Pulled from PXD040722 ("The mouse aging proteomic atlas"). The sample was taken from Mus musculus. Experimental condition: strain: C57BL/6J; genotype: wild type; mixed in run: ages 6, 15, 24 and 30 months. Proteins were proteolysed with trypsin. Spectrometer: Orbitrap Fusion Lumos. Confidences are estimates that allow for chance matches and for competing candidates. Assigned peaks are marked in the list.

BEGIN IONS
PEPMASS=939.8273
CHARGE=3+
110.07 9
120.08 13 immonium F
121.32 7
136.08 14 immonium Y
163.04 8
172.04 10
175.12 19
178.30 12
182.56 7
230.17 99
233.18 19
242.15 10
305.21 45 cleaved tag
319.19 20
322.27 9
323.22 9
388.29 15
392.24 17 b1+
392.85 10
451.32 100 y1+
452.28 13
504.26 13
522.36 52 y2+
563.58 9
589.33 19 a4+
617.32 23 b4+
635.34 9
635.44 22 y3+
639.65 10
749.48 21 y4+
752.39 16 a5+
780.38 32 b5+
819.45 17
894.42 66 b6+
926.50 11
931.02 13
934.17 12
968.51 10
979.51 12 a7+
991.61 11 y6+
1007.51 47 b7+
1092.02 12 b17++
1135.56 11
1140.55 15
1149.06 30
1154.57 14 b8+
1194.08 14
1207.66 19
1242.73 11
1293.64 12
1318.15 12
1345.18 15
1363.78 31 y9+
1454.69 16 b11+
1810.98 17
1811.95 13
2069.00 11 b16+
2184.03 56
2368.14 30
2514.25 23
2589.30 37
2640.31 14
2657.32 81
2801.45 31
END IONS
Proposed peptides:
1. (+304.21)-SN(-17.03)GAYNIFANDRESIENLAK(+304.21) [70%]
Observed mass: 2816.460 Da